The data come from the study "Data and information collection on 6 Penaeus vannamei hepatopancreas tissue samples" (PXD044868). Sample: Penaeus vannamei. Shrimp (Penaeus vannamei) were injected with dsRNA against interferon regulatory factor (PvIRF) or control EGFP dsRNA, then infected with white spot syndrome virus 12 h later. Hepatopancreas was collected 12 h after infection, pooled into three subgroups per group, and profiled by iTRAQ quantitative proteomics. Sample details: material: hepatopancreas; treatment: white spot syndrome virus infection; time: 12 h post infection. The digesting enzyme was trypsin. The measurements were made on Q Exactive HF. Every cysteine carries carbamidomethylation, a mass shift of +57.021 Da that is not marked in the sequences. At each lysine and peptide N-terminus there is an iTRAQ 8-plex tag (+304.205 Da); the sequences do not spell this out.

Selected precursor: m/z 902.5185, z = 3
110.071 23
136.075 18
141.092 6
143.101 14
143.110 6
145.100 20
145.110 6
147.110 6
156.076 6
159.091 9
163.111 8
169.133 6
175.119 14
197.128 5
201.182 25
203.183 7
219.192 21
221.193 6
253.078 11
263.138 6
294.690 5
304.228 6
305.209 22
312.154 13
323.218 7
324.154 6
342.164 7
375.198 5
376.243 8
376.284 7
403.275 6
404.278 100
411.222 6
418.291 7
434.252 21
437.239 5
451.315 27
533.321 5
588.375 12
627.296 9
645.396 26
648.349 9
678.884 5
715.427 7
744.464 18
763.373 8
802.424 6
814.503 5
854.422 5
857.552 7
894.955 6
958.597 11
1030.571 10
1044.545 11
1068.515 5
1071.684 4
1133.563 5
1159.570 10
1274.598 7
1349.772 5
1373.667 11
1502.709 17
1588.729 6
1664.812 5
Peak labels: y1 (451.315), y2 (588.375), y2 2+ (294.690), y3 (645.396), y4 (744.464), y5 (857.552), y6 (958.597), y7 (1071.684), y9 (1349.772), b1 (404.278), b4 (715.427), b5 (814.503), b7 (1030.571), a1 (376.284), internal PVD (312.154), internal PVDV (411.222), internal PVDVTD (627.296), immonium H (110.071), immonium Y (136.075)
Top hit: VPVDVTDLNVDYLTIVGHK
Confidence in the match: 99%
Competing matches: none close
Modifications: only the fixed ones; Calculated monoisotopic mass: 2704.5261 Da; Precursor error: +2.8 ppm; Share of listed intensity explained: 44%; Bond coverage: 12 of 18; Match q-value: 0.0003; Protein: Selenocysteine lyase (C7M84_001759, A0A423TSV2); Position in protein: 216-234; Protein's organism: Penaeus vannamei; Measured neutral mass: 2704.534 Da; Residues the ladder does not order: P2-D4, T6-D7, L8-V10, D11-Y12